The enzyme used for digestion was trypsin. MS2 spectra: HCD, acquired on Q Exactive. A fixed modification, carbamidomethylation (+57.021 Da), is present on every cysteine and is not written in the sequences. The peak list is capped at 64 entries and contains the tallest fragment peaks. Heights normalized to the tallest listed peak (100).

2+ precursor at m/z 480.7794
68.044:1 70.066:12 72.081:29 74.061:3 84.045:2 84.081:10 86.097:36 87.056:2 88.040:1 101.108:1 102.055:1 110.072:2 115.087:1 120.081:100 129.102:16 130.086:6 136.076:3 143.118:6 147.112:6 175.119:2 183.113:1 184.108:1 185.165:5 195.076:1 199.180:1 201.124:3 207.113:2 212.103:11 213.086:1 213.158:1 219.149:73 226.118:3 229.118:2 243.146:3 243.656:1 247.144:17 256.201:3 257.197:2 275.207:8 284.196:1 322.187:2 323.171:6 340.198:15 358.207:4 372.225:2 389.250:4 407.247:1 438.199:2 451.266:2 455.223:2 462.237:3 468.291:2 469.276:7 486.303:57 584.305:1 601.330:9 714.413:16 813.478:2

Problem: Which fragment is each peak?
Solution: {"147.112": "y1 +K", "275.207": "y2 +K", "389.250": "y3 +N", "486.303": "y4 +P", "243.656": "y4^2+", "601.330": "y5 +D", "714.413": "y6 +I", "813.478": "y7 +V", "407.247": "y7^2+", "247.144": "b2 +FV", "129.102": "y1-18", "130.086": "y1-17", "257.197": "y2-18", "372.225": "y3-17", "468.291": "y4-18", "469.276": "y4-17", "584.305": "y5-17", "219.149": "a2", "184.108": "PN-28 internal", "185.165": "VI-28 internal", "201.124": "ID-28 internal", "212.103": "PN internal", "213.086": "DP internal", "213.158": "VI internal", "229.118": "ID internal", "243.146": "NK internal", "340.198": "PNK internal", "455.223": "DPNK internal", "70.066": "imm. P", "72.081": "imm. V", "84.081": "imm. K-17", "86.097": "imm. L/I", "87.056": "imm. N", "88.040": "imm. D", "101.108": "imm. K", "120.081": "imm. F"}

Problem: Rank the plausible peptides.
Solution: FVIDPNKK (near certain, 99%)

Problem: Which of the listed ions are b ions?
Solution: b2.

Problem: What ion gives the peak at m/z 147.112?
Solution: m/z 147.112 corresponds to y1, i.e. the last residue (K), charge 1+.

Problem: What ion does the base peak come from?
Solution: The signal at m/z 120.081 is annotated imm. F: the immonium ion of phenylalanine.

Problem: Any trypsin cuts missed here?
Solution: Total missed: 1 (after K7).